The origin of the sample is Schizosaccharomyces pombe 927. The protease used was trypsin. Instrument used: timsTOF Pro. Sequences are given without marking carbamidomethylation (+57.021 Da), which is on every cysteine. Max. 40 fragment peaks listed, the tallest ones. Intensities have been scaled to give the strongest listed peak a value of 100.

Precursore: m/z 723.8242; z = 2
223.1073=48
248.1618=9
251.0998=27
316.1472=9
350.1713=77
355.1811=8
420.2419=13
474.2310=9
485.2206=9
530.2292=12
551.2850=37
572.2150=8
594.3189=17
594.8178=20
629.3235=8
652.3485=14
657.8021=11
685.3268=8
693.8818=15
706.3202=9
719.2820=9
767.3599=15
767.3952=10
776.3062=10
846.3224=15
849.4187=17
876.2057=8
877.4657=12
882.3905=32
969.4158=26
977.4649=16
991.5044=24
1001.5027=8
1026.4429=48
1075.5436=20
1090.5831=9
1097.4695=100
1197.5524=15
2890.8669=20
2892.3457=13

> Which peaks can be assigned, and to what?
420.24 is y4, 551.29 is y5 +M, 767.36 is y7 +DT, 882.39 is y8 +D, 969.42 is y9 +S, 485.22 is y9^2, 1026.44 is y10 +G, 1097.47 is y11 +A, 251.10 is b2 +SY, 350.17 is b3 +V, 223.11 is a2

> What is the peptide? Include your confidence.
SYVAGSDDTMSVSK [confident]

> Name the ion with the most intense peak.
The ion observed at m/z 1097.4695 is y11. It represents the last 11 residues (AGSDDTMSVSK), charge 1+.

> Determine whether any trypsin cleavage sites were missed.
Missed cleavages: none.

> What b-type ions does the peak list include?
b2 and b3.

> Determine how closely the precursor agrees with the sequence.
From the calculated m/z, 723.8245, an error of -0.4 ppm follows.